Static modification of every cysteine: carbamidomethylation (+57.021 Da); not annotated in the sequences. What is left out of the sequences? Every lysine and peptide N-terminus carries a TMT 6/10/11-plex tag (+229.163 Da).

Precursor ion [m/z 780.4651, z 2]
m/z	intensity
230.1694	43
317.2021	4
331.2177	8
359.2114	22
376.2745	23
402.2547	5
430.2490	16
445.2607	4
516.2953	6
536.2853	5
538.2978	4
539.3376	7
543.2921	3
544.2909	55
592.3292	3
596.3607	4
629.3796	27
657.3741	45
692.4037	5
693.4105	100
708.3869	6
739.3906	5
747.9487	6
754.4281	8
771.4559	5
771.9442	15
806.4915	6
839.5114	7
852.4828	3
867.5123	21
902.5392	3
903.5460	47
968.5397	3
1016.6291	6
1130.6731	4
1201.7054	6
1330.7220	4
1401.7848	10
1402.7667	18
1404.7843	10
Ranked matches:
1) EANLPLPGYK: confident
Modifications: only the fixed ones | Chemical formula: C67[13C]8H120N14[15N]2O19 | Monoisotopic mass: 1558.9125 Da | Bond coverage: 9 of 9 | Order taken from the database: none
Explained peaks:
230.1694,intact tag
331.2177,a1
359.2114,b1
376.2745,y1
402.2547,a2
430.2490,b2
516.2953,a3
539.3376,y2
544.2909,b3
596.3607,y3
629.3796,a4
657.3741,b4
693.4105,y4
754.4281,b5
771.4559,p-H2O^2+
771.9442,p-NH3^2+
806.4915,y5
839.5114,a6
867.5123,b6
903.5460,y6
1016.6291,y7
1130.6731,y8
1201.7054,y9

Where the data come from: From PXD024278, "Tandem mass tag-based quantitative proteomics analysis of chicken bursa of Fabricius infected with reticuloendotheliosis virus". Organism: Gallus gallus. Sample details: strain: specific-pathogen-free chicken; material: bursa of Fabricius; fraction: 5. The protease here was trypsin. Instrument: Q Exactive Plus (fragmentation by HCD).